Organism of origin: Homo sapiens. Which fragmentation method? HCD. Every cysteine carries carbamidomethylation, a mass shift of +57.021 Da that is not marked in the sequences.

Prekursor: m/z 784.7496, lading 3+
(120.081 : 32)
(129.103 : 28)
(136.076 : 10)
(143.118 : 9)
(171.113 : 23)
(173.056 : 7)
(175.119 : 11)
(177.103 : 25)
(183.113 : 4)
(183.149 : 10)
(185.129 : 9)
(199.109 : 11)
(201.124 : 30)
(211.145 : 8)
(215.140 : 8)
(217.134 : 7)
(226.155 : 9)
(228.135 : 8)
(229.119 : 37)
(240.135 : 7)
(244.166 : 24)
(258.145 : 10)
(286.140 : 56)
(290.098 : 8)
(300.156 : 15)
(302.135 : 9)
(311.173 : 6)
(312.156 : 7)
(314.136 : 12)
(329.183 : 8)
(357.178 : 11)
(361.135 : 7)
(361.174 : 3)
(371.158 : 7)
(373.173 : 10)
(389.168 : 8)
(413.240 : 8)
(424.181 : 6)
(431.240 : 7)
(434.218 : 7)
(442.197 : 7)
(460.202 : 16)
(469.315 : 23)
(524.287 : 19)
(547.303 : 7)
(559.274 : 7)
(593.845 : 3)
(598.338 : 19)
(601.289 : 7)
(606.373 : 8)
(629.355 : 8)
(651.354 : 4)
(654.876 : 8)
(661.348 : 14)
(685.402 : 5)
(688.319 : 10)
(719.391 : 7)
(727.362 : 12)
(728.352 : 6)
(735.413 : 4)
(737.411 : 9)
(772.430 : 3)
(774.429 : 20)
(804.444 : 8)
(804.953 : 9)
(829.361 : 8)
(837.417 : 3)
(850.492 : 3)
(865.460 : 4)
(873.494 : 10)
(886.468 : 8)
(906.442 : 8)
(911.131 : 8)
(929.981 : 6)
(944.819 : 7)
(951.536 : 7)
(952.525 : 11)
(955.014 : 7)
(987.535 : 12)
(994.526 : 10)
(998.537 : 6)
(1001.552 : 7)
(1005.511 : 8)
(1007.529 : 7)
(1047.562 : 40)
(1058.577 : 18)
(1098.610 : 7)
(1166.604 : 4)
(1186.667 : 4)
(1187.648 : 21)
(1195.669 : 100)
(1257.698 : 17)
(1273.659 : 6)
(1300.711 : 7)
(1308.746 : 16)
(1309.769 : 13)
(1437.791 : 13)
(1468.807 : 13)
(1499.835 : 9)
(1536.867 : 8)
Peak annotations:
m/z 244.17: y2
m/z 469.32: y4
m/z 606.37: y5
m/z 737.41: y6
m/z 850.49: y7
m/z 951.54: y8
m/z 1098.61: y9
m/z 1195.67: y10
m/z 598.34: y10++
m/z 1308.75: y11
m/z 654.88: y11++
m/z 1437.79: y12
m/z 719.39: y12++
m/z 1536.87: y13
m/z 804.44: y14++
m/z 955.01: y17++
m/z 998.54: y18++
m/z 173.06: b2
m/z 286.14: b3
m/z 357.18: b4
m/z 129.10: y1-H2O
m/z 226.16: y2-H2O
m/z 258.15: a3
m/z 329.18: a4
m/z 290.10: int. SSD
m/z 300.16: int. DLA
m/z 302.14: int. SDV
m/z 361.14: int. ASSD
m/z 373.17: int. SDVA
m/z 389.17: int. SSDV
m/z 413.24: int. AVEL
m/z 727.36: int. PFTLMH
m/z 120.08: imm F
m/z 804.95: y14++ isotope
First choice: GDLASSDVAVELPFTLMHPKPK
Match probability: 99%
Alternative assignments: none in contention
Modifications: none; Elemental formula: C106H170N26O32S; Monoisotopic mass: 2351.2195 Da; Precursor mass error: +3.2 ppm; Explained intensity: 43%; Protein match: Beta-arrestin-1 (ARRB1, P49407); Location: 336-357